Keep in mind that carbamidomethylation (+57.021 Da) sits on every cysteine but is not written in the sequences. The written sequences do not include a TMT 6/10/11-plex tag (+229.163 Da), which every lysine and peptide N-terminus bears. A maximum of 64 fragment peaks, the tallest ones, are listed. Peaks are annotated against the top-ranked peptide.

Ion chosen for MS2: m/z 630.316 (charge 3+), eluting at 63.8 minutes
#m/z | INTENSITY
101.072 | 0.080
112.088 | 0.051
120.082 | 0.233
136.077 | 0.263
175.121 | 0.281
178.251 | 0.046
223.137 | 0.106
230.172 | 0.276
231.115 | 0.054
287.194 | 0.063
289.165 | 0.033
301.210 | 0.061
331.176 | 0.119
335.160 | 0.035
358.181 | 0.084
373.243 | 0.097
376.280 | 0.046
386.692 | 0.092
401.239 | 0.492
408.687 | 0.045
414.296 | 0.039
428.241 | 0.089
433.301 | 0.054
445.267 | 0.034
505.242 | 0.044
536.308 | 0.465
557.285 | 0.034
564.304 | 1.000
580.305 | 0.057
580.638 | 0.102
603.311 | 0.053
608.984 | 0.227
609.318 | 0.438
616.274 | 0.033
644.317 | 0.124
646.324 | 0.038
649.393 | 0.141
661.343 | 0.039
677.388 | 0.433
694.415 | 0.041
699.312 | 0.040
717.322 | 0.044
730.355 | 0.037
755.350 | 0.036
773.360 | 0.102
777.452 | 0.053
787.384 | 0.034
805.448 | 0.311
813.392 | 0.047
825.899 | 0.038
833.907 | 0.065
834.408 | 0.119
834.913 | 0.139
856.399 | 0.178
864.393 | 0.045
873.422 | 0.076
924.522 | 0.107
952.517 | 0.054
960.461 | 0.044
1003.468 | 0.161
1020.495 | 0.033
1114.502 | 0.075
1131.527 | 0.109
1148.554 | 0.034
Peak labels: 175.121 = y(1) +R | 445.267 = y(3) +NR | 223.137 = y(3)++ | 661.343 = y(5) +SE | 331.176 = y(5)++ | 287.194 = b(1) +G | 401.239 = b(2) +N | 564.304 = b(3) +Y | 677.388 = b(4) +I | 805.448 = b(5) +Q | 952.517 = b(6) +F | 428.241 = y(3)-NH3 | 557.285 = y(4)-NH3 | 644.317 = y(5)-NH3 | 773.360 = y(6)-NH3 | 386.692 = y(6)-H2O++ | 873.422 = y(7)-CH4SO | 1020.495 = y(8)-CH4SO | 1148.554 = y(9)-CH4SO | 373.243 = a(2) | 536.308 = a(3) | 649.393 = a(4) | 777.452 = a(5) | 924.522 = a(6) | 608.984 = parent-CH4SO+++ | 101.072 = immonium Q | 112.088 = immonium R-NH3 | 120.082 = immonium F | 136.077 = immonium Y | 230.172 = cleaved tag | 609.318 = parent-CH4SO+++ isotope
Call: GNYIQFM[Oxidation]ESENRR, very high
Modified residues: oxidation on M7; Chemical formula: C77[13C]4H126N23[15N]O26S; Calculated mass: 1887.9100 Da; Backbone bonds with an ion: 9 of 12; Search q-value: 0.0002; Source protein: Oligopeptidase F (Dhaf_3050, B8G012); Protein positions: 201-213; Measured neutral mass: 1887.926 Da; Stretches of unproven order: M7-E8, S9-E10, N11-R12

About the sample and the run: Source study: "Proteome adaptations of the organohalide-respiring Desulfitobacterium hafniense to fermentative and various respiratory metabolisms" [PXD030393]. The material is from Desulfitobacterium hafniense DCB-2. Sample details: strain: DCB-2; material: cells; extract: OFF-Gel peptide fraction; fraction: 07. Enzyme: trypsin. Run on Orbitrap Fusion Lumos, fragmented with HCD.